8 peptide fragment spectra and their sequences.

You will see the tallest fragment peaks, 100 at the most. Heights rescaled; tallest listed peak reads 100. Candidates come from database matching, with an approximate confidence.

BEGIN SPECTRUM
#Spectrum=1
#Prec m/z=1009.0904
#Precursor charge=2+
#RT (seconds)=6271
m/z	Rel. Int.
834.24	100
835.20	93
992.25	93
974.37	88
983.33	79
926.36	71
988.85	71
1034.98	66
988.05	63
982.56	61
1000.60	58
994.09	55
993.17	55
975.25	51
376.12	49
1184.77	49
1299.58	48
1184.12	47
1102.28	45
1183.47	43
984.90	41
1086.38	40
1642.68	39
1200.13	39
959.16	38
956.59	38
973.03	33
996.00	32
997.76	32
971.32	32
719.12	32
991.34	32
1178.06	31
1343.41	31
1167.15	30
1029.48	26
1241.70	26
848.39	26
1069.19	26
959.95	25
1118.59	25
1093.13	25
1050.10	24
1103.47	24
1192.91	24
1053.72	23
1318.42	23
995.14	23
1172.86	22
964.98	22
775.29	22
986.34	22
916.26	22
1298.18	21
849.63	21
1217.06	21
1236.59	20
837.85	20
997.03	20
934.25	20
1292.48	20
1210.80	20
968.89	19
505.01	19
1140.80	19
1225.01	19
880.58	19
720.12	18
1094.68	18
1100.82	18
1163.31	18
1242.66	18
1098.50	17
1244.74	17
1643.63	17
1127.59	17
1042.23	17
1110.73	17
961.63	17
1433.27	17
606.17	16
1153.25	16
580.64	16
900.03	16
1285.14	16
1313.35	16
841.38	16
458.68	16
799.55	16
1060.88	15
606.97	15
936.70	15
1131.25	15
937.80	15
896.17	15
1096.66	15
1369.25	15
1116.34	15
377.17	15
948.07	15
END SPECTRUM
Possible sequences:
1. [+229.1629]-QTFIDPLQLLQDK[+229.1629] | 90%
PTMs: a TMT 6/10/11-plex tag on the N-terminus and a TMT 6/10/11-plex tag on K13
Bonds covered: 5 of 12
From protein: Endophilin-A3 (Sh3gl3, Q62421)
Residues the ladder does not order: Q1-F3, L7-D12
Assigned peaks: 376.12 -> y1 | 377.17 -> y1 iso1 | 606.17 -> b3 | 719.12 -> b4 | 720.12 -> b4 iso1 | 834.24 -> b5 | 1086.38 -> y7 | 1183.47 -> y8

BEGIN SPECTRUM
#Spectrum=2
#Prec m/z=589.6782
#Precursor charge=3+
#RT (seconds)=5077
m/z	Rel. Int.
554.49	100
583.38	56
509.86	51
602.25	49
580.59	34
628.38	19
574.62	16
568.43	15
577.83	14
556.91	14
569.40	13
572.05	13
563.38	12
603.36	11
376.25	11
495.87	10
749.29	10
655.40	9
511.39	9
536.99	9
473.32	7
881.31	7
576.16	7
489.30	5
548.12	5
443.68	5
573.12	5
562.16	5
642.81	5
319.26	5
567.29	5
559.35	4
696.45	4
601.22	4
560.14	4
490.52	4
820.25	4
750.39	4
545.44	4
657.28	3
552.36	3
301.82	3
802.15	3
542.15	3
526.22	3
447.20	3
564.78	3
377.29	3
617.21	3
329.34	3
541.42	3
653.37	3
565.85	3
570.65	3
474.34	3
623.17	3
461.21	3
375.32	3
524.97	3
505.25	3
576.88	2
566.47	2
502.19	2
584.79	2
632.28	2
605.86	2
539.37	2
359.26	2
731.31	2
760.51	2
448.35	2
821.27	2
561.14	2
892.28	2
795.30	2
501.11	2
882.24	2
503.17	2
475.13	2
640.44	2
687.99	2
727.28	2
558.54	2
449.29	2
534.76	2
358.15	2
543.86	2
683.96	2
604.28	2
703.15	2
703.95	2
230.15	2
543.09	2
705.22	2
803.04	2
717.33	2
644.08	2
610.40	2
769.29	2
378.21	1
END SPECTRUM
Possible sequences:
1. [+229.1629]-QLALPEHFPEK[+229.1629] | 99%
PTMs: a TMT 6/10/11-plex tag on the N-terminus and a TMT 6/10/11-plex tag on K11
Bonds covered: 7 of 10
From protein: BTB/POZ domain-containing protein KCTD8 (Kctd8, Q50H33)
Residues the ladder does not order: Q1-A3, P5-E6
Assigned peaks: 376.25 -> y1 | 377.29 -> y1 iso1 | 505.25 -> y2 | 509.86 -> b7++ | 542.15 -> b3 | 556.91 -> y7++ | 574.62 -> b8-H2O++ or b8-NH3++ | 583.38 -> b8++ | 602.25 -> y3 | 603.36 -> y3 iso1 | 655.40 -> b4 | 749.29 -> y4 | 750.39 -> y4 iso1 | 881.31 -> b6 | 882.24 -> b6 iso1

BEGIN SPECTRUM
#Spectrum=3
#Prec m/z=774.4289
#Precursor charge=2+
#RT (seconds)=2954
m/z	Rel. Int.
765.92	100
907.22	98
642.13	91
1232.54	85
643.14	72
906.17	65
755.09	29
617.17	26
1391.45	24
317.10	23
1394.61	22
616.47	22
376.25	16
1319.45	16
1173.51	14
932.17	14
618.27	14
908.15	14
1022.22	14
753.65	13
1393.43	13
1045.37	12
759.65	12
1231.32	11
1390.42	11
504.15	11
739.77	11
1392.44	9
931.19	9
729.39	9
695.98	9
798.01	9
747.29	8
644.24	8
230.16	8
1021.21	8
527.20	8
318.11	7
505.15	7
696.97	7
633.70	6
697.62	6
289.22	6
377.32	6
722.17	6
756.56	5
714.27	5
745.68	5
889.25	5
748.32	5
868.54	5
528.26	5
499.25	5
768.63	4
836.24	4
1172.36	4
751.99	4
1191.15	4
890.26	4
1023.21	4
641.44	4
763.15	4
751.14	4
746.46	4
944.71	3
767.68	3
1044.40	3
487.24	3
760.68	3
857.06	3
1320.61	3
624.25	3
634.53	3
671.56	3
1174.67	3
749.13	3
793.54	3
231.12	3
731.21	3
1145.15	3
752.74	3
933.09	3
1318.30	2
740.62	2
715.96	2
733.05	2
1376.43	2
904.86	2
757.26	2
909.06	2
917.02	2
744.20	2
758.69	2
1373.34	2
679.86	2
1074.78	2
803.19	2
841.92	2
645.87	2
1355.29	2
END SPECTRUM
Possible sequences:
1. [+229.1629]-SPIDC[+57.0215]ELQK[+229.1629] | 99%
PTMs: a TMT 6/10/11-plex tag on the N-terminus, carbamidomethylation on C5 and a TMT 6/10/11-plex tag on K9
Bonds covered: 6 of 8
From protein: Calsyntenin-2 (Clstn2, Q9ER65)
Residues the ladder does not order: P2-I3, C5-E6
Assigned peaks: 317.10 -> b1 | 376.25 -> y1 | 377.32 -> y1 iso1 | 499.25 -> a3 | 504.15 -> y2 | 527.20 -> b3 | 616.47 -> y8++ | 617.17 -> y3 | 618.27 -> y3 iso1 | 624.25 -> b4-H2O | 642.13 -> b4 | 889.25 -> y5-NH3 | 906.17 -> y5 | 931.19 -> b6 | 1021.21 -> y6 | 1044.40 -> b7 | 1172.36 -> b8 | 1231.32 -> y8

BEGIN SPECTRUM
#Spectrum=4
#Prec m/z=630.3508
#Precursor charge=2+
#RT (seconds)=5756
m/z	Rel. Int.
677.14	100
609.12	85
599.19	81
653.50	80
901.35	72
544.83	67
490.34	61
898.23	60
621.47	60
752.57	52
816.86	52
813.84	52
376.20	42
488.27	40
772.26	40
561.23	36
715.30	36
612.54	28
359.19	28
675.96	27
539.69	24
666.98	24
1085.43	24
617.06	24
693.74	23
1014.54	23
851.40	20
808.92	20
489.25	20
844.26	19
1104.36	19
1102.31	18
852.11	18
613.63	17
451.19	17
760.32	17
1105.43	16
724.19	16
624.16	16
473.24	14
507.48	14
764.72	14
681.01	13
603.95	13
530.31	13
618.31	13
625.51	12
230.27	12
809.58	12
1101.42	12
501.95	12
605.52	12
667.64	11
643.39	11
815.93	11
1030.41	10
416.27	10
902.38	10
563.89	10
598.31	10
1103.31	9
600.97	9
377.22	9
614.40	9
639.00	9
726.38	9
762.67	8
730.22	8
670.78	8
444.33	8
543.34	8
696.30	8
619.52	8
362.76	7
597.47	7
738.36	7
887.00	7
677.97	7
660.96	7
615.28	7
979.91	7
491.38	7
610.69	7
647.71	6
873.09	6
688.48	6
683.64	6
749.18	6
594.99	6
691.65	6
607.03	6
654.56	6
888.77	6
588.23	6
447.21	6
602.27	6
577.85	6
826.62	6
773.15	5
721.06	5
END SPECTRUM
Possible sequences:
1. [+229.1629]-WNIEELAR | 99%
PTMs: a TMT 6/10/11-plex tag on the N-terminus
Bonds covered: 7 of 7
From protein: Neuroblastoma amplified sequence (Nbas, E9Q411)
Residues the ladder does not order: none
Assigned peaks: 359.19 -> y3 | 416.27 -> b1 | 488.27 -> y4 | 530.31 -> b2 | 617.06 -> y5 | 621.47 -> parent-H2O++ | 643.39 -> b3 | 730.22 -> y6 | 772.26 -> b4 | 773.15 -> b4 iso1 | 844.26 -> y7 | 901.35 -> b5 | 902.38 -> b5 iso1 | 1014.54 -> b6 | 1085.43 -> b7

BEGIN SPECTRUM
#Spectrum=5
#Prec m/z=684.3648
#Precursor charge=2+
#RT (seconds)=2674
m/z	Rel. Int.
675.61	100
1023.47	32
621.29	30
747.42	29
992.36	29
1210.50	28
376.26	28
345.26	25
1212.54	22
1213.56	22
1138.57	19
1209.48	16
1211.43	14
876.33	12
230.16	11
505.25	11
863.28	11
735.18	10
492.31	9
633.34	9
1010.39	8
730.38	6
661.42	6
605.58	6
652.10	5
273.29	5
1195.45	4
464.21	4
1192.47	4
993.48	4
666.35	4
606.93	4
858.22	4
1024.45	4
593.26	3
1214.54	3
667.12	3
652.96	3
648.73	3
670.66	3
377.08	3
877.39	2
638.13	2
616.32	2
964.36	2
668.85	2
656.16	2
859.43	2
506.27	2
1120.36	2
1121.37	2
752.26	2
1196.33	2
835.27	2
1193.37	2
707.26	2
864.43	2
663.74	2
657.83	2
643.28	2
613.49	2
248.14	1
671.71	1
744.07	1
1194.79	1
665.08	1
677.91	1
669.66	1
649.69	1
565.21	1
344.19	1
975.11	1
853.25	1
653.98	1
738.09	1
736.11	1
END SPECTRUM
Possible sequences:
1. [+229.1629]-DFENQEK[+229.1629] | 99%
PTMs: a TMT 6/10/11-plex tag on the N-terminus and a TMT 6/10/11-plex tag on K7
Bonds covered: 6 of 6
From protein: Phospholipid phosphatase-related protein type 5 (Plppr5, Q8BJ52)
Residues the ladder does not order: none
Assigned peaks: 345.26 -> b1 | 376.26 -> y1 | 377.08 -> y1 iso1 | 464.21 -> a2 | 492.31 -> b2 | 505.25 -> y2 | 506.27 -> y2 iso1 | 593.26 -> a3 | 616.32 -> y3-NH3 | 621.29 -> b3 | 633.34 -> y3 | 675.61 -> parent-H2O++ | 730.38 -> y4-NH3 | 735.18 -> b4 | 736.11 -> b4 iso1 | 747.42 -> y4 | 863.28 -> b5 | 864.43 -> b5 iso1 | 876.33 -> y5 | 877.39 -> y5 iso1 | 964.36 -> a6 | 992.36 -> b6 | 993.48 -> b6 iso1 | 1023.47 -> y6 | 1024.45 -> y6 iso1

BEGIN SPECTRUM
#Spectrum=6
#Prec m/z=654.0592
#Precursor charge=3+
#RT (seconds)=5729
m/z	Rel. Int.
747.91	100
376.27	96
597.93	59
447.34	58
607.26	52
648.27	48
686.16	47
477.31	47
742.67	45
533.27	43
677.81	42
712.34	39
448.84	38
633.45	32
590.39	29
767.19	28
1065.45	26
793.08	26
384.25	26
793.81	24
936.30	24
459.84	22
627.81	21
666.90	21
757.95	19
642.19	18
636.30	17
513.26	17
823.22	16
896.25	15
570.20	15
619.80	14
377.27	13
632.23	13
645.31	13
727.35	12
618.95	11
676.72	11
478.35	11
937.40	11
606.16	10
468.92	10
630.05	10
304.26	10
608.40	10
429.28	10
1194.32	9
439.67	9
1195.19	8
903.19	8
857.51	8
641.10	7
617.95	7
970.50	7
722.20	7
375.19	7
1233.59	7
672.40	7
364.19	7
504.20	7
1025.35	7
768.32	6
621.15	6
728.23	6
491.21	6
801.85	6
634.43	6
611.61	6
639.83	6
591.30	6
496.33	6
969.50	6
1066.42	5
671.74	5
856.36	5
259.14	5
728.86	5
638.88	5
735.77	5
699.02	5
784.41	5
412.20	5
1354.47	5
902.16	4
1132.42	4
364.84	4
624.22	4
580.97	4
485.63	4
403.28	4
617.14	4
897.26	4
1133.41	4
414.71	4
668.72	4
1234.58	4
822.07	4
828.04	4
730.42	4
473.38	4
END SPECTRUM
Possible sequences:
1. [+229.1629]-QLTLNGIYTHITK[+229.1629] | 99%
PTMs: a TMT 6/10/11-plex tag on the N-terminus and a TMT 6/10/11-plex tag on K13
Bonds covered: 6 of 12
From protein: Forkhead box protein K2 (Foxk2, Q3UCQ1)
Residues the ladder does not order: Q1-G6, Y8-T9
Assigned peaks: 376.27 -> y1 | 377.27 -> y1 iso1 | 477.31 -> y2 | 478.35 -> y2 iso1 | 496.33 -> y6++ | 590.39 -> y3 | 591.30 -> y3 iso1 | 648.27 -> parent-H2O+++ | 686.16 -> b10++ | 727.35 -> y4 | 728.23 -> y4 iso1 | 742.67 -> b11++ | 793.08 -> b12++ or y12-H2O++ | 856.36 -> b6 | 969.50 -> b7 | 1233.59 -> b9 | 1234.58 -> b9 iso1

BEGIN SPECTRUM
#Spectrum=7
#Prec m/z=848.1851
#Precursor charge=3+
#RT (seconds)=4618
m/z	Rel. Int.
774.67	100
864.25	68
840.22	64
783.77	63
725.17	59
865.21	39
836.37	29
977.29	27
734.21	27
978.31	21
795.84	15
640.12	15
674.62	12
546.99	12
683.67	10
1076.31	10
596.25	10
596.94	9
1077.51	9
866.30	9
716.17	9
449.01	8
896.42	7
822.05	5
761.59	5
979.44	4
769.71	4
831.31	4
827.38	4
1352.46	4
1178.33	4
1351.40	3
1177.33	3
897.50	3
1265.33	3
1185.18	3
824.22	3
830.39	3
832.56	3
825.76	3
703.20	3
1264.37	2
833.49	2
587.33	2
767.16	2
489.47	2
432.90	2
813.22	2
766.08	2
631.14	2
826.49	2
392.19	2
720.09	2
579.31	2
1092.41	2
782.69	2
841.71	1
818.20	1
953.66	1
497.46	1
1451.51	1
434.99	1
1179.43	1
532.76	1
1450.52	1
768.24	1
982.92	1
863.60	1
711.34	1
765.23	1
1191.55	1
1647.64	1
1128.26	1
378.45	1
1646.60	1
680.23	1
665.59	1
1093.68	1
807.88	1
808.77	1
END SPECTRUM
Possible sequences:
1. [+229.1629]-K[+229.1629]PVIPVVSSTVLPSTYQIR | 99%
PTMs: a TMT 6/10/11-plex tag on the N-terminus and a TMT 6/10/11-plex tag on K1
Bonds covered: 10 of 18
From protein: Phosphoinositide 3-kinase regulatory subunit 4 (Pik3r4, Q8VD65)
Residues the ladder does not order: P2-I4, P5-V6, S14-R19
Assigned peaks: 449.01 -> b4++ | 546.99 -> b6++ | 587.33 -> b1 | 596.25 -> b7++ | 640.12 -> b8++ | 674.62 -> b9-H2O++ or b9-NH3++ | 683.67 -> b9++ | 734.21 -> b10++ | 767.16 -> y6 | 768.24 -> y6 iso1 | 783.77 -> b11++ | 840.22 -> b12++ | 864.25 -> y7 | 865.21 -> y7 iso1 | 896.42 -> b4 | 897.50 -> b4 iso1 | 977.29 -> y8 | 1076.31 -> y9 | 1177.33 -> y10 | 1264.37 -> y11 | 1351.40 -> y12

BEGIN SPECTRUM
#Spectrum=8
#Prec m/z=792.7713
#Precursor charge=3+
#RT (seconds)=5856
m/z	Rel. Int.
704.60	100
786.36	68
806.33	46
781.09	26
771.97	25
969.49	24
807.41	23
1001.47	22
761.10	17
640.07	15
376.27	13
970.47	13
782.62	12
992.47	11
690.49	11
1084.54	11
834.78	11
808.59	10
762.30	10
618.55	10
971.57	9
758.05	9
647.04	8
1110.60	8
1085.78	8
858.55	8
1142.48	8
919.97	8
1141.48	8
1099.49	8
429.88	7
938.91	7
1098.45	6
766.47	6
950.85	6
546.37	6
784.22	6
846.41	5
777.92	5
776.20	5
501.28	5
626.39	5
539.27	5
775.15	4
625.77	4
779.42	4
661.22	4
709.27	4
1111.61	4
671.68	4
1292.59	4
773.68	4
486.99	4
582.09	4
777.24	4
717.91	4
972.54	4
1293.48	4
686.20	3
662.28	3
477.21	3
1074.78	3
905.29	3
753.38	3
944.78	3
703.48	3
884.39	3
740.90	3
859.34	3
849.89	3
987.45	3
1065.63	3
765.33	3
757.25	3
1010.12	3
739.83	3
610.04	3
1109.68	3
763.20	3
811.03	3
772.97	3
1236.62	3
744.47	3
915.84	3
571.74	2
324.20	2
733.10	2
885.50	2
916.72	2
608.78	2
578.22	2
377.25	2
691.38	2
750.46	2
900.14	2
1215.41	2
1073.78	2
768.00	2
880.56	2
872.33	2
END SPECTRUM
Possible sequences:
1. [+229.1629]-EAAPYPLIGHEYPYGIK[+229.1629] | 99%
PTMs: a TMT 6/10/11-plex tag on the N-terminus and a TMT 6/10/11-plex tag on K17
Bonds covered: 11 of 16
From protein: Rho GTPase-activating protein 20 (Arhgap20, Q6IFT4)
Residues the ladder does not order: E1-A3, P4-Y5, G15-I16
Assigned peaks: 376.27 -> y1 | 377.25 -> y1 iso1 | 501.28 -> b3 | 546.37 -> y3 | 618.55 -> y8++ | 640.07 -> b10++ | 647.04 -> y9++ | 704.60 -> b11++ | 761.10 -> b5 | 762.30 -> b5 iso1 | 786.36 -> b12++ | 806.33 -> y5 | 807.41 -> y5 iso1 | 834.78 -> b13++ | 858.55 -> b6 | 969.49 -> y6 | 970.47 -> y6 iso1 | 1084.54 -> b8 | 1098.45 -> y7 | 1141.48 -> b9 | 1292.59 -> y9 | 1293.48 -> y9 iso1

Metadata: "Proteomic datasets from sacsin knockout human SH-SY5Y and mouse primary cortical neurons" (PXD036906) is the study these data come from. The sample was prepared from Mus musculus. The protease used was trypsin. Which fragmentation method? CID. MS2 resolution: low (0.5 m/z tolerance).